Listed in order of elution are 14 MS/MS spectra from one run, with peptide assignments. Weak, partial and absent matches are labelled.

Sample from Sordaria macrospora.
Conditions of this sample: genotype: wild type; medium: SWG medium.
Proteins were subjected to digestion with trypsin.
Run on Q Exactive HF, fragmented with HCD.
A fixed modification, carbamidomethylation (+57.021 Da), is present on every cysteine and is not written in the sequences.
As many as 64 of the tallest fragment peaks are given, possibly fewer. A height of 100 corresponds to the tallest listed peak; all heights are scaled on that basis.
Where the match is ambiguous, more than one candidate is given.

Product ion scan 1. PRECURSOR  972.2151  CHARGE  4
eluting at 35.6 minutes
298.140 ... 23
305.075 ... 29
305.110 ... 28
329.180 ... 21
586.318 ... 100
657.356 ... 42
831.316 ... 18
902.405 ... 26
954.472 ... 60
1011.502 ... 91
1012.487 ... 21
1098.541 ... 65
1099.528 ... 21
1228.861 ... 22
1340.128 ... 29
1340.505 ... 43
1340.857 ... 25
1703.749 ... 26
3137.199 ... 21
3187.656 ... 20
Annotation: 586.318: y6, 1011.502: y11, 1098.541: y12, 954.472: y10, 657.356: y7, 902.405: b8, 298.140: b3-NH3, 1012.487: b9-H2O, 329.180: y7 2+
Ranked matches:
- KEGETEEVKAEETEIPAPVEM[+15.9949]QTDVSGPAEAPAAEAK at M+2, probability 0.55

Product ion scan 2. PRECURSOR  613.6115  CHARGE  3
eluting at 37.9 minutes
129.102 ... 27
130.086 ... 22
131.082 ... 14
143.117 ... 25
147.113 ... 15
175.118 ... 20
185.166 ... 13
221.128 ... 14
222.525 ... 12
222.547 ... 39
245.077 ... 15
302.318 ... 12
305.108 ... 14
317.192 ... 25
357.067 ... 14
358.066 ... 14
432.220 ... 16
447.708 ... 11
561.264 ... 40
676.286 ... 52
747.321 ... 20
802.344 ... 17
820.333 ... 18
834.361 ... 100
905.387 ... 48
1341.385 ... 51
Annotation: 834.361: y8, 676.286: y6, 905.387: y9, 561.264: y5, 317.192: y3, 175.118: y1, 747.321: y7, 820.333: b8, 802.344: b8-H2O, 432.220: y4, 245.077: int. DE
Ranked matches:
- QFGGSVDEIASADEDAAR at M+1, probability 0.98
Modified residues: none | Monoisotopic mass: 1836.8126 Da | Matched intensity: 56% | Order not fixed by the main ion series: Q1-E8

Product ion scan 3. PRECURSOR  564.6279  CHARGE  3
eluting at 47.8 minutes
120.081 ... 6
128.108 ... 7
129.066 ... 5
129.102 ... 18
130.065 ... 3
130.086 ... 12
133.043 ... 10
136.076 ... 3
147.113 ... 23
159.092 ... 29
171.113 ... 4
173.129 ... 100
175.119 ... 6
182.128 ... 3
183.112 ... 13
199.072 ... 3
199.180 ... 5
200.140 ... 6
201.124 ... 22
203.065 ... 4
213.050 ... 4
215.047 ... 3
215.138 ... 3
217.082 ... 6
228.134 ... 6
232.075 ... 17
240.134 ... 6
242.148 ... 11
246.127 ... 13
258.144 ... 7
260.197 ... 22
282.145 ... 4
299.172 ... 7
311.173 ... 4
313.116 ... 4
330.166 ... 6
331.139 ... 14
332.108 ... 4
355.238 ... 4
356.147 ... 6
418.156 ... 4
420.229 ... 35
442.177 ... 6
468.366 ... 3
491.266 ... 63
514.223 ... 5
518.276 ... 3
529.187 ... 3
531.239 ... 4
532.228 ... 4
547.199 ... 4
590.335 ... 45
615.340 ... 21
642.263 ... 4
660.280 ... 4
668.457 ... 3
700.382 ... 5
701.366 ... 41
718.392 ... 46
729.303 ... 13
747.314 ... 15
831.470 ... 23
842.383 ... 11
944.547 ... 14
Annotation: 173.129: a2, 491.266: y4, 718.392: y6, 590.335: y5, 701.366: y6-NH3, 420.229: y3, 831.470: y7, 147.113: y1, 201.124: b2, 260.197: y2, 129.102: y1-H2O, 232.075: int. AC, 747.314: b8, 944.547: y8, 729.303: b8-H2O, 183.112: b2-H2O, 130.086: y1-NH3, 842.383: b9-H2O, 242.148: int. IQ, 133.043: immonium C(cam), 258.144: b3, 299.172: int. QVA, 217.082: int. SE, 200.140: int. QV-CO, 240.134: b3-H2O, 330.166: int. SEL, 228.134: int. QV, 129.066: int. GA, 171.113: int. VA, 203.065: int. SD, 531.239: b6, 311.173: b4-H2O, 332.108: int. DSE, 199.072: int. SE-H2O
Ranked matches:
- TVGASDSELIQVACIK at M+1, probability 0.99
Modified residues: only the fixed ones | Monoisotopic mass: 1689.8607 Da | Matched intensity: 77% | Order not fixed by the main ion series: T1-V2, A4-D6, S7-E8

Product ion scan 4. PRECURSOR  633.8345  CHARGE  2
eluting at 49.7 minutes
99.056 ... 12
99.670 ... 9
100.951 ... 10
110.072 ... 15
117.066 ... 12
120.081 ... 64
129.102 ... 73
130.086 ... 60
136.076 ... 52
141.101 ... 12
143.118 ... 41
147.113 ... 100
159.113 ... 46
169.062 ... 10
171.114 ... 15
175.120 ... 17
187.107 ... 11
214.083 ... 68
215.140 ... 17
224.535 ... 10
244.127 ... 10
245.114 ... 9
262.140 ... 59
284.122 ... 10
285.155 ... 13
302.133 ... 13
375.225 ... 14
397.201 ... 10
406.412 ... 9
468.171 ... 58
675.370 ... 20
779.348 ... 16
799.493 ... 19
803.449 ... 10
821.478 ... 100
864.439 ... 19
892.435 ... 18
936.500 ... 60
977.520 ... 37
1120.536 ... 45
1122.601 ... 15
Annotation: 147.113: y1, 129.102: y1-H2O, 214.083: b3-H2O, 130.086: y1-NH3, 936.500: y8, 262.140: y2, 468.171: b5, 159.113: int. SV-CO, 1120.536: b11, 799.493: y7, 864.439: a9, 892.435: b9, 215.140: int. IT, 779.348: b8, 1122.601: y10, 375.225: y3, 117.066: a2, 187.107: int. SV, 244.127: y2-H2O, 245.114: y2-NH3
Ranked matches:
- GSSVDPITLLDK + a sodium ion in place of a proton (+21.982 Da) (site open), probability 0.90

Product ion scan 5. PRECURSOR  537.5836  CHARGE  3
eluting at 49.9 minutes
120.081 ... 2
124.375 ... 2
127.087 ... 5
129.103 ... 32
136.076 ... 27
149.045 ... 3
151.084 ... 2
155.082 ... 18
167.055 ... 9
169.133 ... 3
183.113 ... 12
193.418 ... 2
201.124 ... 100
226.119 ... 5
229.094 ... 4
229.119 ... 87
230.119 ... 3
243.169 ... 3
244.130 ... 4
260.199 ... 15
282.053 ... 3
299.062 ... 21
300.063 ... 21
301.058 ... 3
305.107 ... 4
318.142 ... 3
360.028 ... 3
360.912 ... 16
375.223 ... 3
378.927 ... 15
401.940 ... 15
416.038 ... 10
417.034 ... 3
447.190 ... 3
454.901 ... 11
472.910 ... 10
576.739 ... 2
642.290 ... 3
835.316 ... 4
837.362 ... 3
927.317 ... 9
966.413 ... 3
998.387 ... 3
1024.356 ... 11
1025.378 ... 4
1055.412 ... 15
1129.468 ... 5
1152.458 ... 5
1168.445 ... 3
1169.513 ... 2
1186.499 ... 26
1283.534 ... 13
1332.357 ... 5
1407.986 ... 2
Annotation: 201.124: a2, 229.119: b2, 136.076: immonium Y, 1186.499: y9, 155.082: int. PG, 260.199: y2, 1283.534: y10, 127.087: int. PG-CO, 1129.468: y8, 244.130: int. DK, 243.169: y2-NH3, 966.413: y7, 230.119: b2 iso1, 318.142: int. PGY, 642.290: y10 2+, 375.223: y3
Ranked matches:
- VEVPGYENYYDKL and a sodium ion in place of a proton (+21.982 Da), position not fixed by the fragments, probability 0.90

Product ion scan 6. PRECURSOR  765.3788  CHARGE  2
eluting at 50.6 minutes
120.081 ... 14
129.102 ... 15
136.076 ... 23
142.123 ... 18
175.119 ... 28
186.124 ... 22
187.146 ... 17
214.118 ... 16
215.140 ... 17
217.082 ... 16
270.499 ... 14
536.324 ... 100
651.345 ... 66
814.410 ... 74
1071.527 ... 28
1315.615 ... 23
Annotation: 536.324: y4, 814.410: y6, 651.345: y5, 175.119: y1, 136.076: immonium Y, 1315.615: y11, 215.140: b2, 187.146: a2, 217.082: int. TD, 120.081: immonium F
Ranked matches:
- LTDEGSLYN[+0.9840]TIFR, probability 0.98
Modified residues: deamidation on N9 | Monoisotopic mass: 1528.7409 Da | Matched intensity: 77% | Order not fixed by the main ion series: L1-T2, D3-L7, T10-F12

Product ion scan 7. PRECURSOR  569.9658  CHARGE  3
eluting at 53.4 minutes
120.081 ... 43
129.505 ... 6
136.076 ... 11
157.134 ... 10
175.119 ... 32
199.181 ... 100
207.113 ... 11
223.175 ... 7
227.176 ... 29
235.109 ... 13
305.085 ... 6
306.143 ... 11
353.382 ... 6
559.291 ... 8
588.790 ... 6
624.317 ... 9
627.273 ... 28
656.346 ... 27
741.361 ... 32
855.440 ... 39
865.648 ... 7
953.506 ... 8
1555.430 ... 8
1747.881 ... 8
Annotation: 199.181: a2, 120.081: immonium F, 855.440: y9, 175.119: y1, 741.361: y15 2+, 227.176: b2, 656.346: y6, 235.109: int. SF, 306.143: int. SFA, 207.113: int. SF-CO, 624.317: y13 2+, 559.291: y5, 588.790: y12 2+
Ranked matches:
- LLSFAIADGAAPNNVGR and a sodium ion in place of a proton (+21.982 Da), position not fixed by the fragments, probability 0.40

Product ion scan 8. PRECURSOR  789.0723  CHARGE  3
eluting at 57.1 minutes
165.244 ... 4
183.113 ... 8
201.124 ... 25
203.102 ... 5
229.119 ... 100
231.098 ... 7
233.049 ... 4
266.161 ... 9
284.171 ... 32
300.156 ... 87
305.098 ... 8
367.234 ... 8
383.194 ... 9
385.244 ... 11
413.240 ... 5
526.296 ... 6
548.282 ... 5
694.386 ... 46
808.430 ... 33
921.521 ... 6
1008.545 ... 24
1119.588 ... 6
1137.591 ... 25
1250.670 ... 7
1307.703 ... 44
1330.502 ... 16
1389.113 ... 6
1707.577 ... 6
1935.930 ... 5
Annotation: 229.119: b2, 300.156: b3, 694.386: y6, 1307.703: y12, 808.430: y7, 284.171: y2, 201.124: a2, 1137.591: y10, 1008.545: y9, 385.244: a4, 266.161: y2-H2O, 1250.670: y11, 231.098: int. TE, 526.296: y4, 921.521: y8, 1119.588: y10-H2O, 548.282: int. PAEIH, 413.240: b4, 203.102: int. TE-CO
Ranked matches:
- LDAITEGDELGIESINPAEIHK at M+1, probability 0.99
Modified residues: none | Monoisotopic mass: 2363.1856 Da | Matched intensity: 86% | Order not fixed by the main ion series: L1-D2, T5-L10, P17-A18, E19-I20, H21-K22

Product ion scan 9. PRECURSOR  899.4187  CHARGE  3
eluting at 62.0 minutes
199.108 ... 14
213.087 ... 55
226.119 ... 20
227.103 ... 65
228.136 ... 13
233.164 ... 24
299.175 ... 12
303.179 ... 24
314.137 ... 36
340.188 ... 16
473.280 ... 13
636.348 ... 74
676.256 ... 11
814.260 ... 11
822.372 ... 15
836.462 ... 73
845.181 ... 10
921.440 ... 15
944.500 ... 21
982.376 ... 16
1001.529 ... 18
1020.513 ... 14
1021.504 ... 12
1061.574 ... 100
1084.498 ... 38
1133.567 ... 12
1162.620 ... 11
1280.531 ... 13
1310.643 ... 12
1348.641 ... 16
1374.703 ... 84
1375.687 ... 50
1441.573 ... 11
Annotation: 1061.574: y9, 1374.703: y12, 636.348: y5, 836.462: y7, 227.103: int. PE, 213.087: int. PD, 314.137: int. PDT, 303.179: y2, 233.164: a2, 226.119: int. PQ, 340.188: int. PEI, 982.376: b8, 199.108: int. TP, 228.136: int. VQ, 473.280: y4, 1162.620: y10
Ranked matches:
- LFETDDNM[+15.9949]PEIPDTPQSIYAVQR at M+1, probability 0.65
- LFETDDN[+0.9840]M[+15.9949]PEIPDTPQSIYAVQR, probability 0.25

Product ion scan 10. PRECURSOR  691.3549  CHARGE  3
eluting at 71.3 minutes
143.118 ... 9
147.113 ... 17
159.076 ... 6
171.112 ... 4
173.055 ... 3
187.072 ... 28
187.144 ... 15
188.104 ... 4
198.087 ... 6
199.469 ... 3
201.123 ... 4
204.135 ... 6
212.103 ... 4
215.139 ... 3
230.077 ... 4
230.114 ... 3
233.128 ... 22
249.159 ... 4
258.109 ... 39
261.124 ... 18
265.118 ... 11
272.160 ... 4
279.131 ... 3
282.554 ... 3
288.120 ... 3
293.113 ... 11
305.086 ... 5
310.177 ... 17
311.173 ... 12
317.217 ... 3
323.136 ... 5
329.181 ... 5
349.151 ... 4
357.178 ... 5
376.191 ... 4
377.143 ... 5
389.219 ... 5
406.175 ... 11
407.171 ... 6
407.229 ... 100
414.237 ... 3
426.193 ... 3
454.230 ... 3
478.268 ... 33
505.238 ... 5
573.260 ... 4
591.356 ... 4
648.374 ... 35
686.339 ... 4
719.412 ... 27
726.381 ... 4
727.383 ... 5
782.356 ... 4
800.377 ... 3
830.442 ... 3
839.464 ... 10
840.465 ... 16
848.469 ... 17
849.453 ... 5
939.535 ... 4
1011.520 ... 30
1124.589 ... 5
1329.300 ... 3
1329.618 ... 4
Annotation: -
Ranked matches: unknown

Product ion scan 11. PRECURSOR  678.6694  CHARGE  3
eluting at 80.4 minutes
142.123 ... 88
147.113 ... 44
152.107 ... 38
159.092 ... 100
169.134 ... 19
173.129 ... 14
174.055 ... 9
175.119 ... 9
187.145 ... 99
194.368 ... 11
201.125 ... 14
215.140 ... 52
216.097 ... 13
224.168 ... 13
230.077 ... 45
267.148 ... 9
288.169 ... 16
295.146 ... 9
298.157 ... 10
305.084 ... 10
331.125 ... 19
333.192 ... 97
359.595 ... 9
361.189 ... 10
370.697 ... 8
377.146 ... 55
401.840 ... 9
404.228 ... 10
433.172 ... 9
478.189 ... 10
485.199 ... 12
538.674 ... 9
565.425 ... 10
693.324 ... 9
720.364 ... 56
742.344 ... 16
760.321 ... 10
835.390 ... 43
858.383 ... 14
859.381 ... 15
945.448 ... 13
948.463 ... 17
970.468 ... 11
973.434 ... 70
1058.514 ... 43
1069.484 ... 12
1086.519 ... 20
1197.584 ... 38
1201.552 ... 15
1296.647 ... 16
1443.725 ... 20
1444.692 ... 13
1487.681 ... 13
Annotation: 159.092: immonium W, 187.145: a2, 333.192: y2, 973.434: b8, 720.364: y6, 215.140: b2, 147.113: y1, 835.390: y7, 1086.519: b9, 331.125: int. DTN, 948.463: y8, 1296.647: b11-H2O, 859.381: b7, 216.097: int. TN, 1069.484: b9-NH3, 404.228: y3, 760.321: b6
Ranked matches:
- LTNDFFVNLLDTNTAWK, carrying a sodium ion in place of a proton (+21.982 Da) at an undetermined site, probability 0.90

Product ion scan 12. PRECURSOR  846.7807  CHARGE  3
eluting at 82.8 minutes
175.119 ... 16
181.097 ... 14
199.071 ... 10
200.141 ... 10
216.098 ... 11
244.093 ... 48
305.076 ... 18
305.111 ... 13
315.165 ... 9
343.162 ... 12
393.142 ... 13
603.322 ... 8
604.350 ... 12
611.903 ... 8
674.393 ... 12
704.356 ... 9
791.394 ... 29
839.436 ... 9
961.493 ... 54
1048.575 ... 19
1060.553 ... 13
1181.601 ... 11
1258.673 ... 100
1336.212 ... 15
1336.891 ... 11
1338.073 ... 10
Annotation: 1258.673: y12, 961.493: y9, 244.093: b3, 791.394: y7, 175.119: y1, 1060.553: y10, 343.162: b4, 1181.601: b13, 216.098: a3, 704.356: y6, 315.165: a4
Ranked matches:
- N[+0.9840]GAVPAVCGILAGVPTVGLSTAEVER, probability 0.85
Modified residues: deamidation on N1 | Monoisotopic mass: 2537.3159 Da | Matched intensity: 63% | Order not fixed by the main ion series: N1-A3, P5-G13, P15-T16, G18-L19, T21-E25

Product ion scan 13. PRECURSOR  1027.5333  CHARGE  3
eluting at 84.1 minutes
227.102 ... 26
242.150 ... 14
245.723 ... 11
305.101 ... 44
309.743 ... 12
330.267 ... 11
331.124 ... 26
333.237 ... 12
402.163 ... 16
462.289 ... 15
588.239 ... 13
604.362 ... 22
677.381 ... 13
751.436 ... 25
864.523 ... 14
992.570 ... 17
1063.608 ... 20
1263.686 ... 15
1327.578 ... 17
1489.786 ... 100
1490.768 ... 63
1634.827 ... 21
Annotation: 1489.786: y14, 331.124: b3, 227.102: int. PE, 751.436: y7, 604.362: y6, 1063.608: y10, 992.570: y9, 402.163: b4, 462.289: y4, 1263.686: y12, 242.150: int. LQ, 864.523: y8, 588.239: b5
Ranked matches:
- SNEAWTTTISILQGSPEAEAQLFAATTLK at M+2, probability 0.90
Modified residues: none | Monoisotopic mass: 3077.5557 Da | Matched intensity: 61% | Order not fixed by the main ion series: S1-E3, T6-S15, P16-E17, A18-E19, T26-K29

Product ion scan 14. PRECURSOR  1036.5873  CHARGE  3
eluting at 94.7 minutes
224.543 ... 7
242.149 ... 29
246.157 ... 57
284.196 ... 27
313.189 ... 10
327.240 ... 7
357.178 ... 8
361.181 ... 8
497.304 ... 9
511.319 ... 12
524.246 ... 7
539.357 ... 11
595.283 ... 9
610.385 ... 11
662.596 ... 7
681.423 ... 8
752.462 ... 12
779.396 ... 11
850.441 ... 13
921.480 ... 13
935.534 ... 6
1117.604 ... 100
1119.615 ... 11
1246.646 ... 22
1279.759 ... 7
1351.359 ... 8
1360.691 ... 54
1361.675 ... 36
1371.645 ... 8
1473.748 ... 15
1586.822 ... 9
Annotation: 1117.604: y11, 246.157: y2, 1360.691: y13, 242.149: int. LQ, 284.196: b3, 1246.646: y12, 1473.748: y14, 921.480: y9, 850.441: y8, 752.462: b9, 779.396: y7, 539.357: b6, 610.385: b7, 313.189: int. VAAA, 595.283: y5, 1586.822: y15, 681.423: b8, 361.181: y3, 357.178: int. NLE, 524.246: y4
Ranked matches:
- VALLAAAAAANLEVLQLINEPVAAALAYDAR at M+2, probability 0.90
- VALLAAAAAAN[+0.9840]LEVLQLINEPVAAALAYDAR at M+1, probability 0.05
Modified residues: none | Monoisotopic mass: 3104.7234 Da | Matched intensity: 78% | Order not fixed by the main ion series: V1-L3, L4-A6, A10-Q16, P21-V22, A25-L26, A30-R31